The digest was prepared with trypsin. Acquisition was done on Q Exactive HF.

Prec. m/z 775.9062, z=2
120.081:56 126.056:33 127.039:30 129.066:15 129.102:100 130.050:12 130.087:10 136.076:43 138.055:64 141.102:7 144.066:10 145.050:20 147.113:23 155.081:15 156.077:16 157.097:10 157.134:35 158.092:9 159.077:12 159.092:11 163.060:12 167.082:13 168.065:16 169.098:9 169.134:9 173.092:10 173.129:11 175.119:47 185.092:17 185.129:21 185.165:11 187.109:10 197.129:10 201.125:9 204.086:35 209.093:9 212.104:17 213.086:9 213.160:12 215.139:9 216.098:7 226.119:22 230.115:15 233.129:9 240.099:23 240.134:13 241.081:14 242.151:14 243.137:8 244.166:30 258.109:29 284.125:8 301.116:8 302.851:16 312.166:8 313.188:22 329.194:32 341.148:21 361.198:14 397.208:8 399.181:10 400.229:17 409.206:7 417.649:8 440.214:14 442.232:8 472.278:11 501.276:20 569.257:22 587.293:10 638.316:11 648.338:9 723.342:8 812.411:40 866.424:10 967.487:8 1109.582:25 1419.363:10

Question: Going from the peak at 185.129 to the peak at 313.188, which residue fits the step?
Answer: For a gap of 128.059, the match is glutamine (Q), with residue mass 128.059.

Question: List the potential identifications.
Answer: AIQEPSLPQDVEPK
Certainty: 99%

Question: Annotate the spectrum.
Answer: 129.102 -> y1-H2O | 130.087 -> y1-NH3 | 147.113 -> y1 | 157.134 -> a2 | 185.129 -> b2 | 244.166 -> y2 | 313.188 -> b3 | 442.232 -> b4 | 472.278 -> y4 | 812.411 -> y7 | 1109.582 -> y10

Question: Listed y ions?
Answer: y1, y2, y4, y7 and y10.